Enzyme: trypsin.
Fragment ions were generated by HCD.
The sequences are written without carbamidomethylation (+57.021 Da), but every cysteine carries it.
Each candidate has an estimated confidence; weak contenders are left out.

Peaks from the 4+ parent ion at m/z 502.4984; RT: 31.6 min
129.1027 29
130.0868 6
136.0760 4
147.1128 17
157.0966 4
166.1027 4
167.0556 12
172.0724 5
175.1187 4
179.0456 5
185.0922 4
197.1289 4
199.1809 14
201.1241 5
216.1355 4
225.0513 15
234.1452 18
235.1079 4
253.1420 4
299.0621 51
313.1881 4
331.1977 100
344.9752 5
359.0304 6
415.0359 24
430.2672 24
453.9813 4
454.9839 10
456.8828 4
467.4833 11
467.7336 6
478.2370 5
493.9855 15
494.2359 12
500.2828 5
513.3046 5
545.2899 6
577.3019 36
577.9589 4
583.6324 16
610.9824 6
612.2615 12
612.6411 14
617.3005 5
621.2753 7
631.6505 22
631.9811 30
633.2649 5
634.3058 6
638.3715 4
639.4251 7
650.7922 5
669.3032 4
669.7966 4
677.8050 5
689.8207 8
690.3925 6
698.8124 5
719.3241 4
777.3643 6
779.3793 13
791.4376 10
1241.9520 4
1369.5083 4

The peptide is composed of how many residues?
The peptide is 18 residues long.

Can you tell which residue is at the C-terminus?
K, lysine.

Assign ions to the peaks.
y1 +K at 147.1128 | y2 +S at 234.1452 | y3 +P at 331.1977 | y3 2+ at 166.1027 | y4 +V at 430.2672 | y5 +M[Oxidation] at 577.3019 | y6 +L at 690.3925 | y7 +T at 791.4376 | y11 2+ at 638.3715 | y14 3+ +DQD at 545.2899 | y15 3+ +D at 583.6324 | y16 3+ +S at 612.6411 | y17 3+ +G at 631.6505 | b2 +NG at 172.0724 | y1-H2O at 129.1027 | y1-NH3 at 130.0868 | y2-H2O at 216.1355 | y3-H2O at 313.1881 | y3-H2O 2+ at 157.0966 | y5-CH4SO at 513.3046 | b12-NH3 2+ at 650.7922 | internal-PS at 185.0922 | internal-VP at 197.1289 | internal-QDKK at 500.2828 | y17 3+ isotope at 631.9811

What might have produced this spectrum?
NGSDDQDKKVETLM[Oxidation]VPSK
Confidence: 0.99

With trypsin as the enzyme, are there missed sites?
The number of missed sites is 2: after K8 and K9.

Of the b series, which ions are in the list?
b2.

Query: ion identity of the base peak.
m/z 331.1977 corresponds to y3, i.e. the last 3 residues (PSK), charge 1+.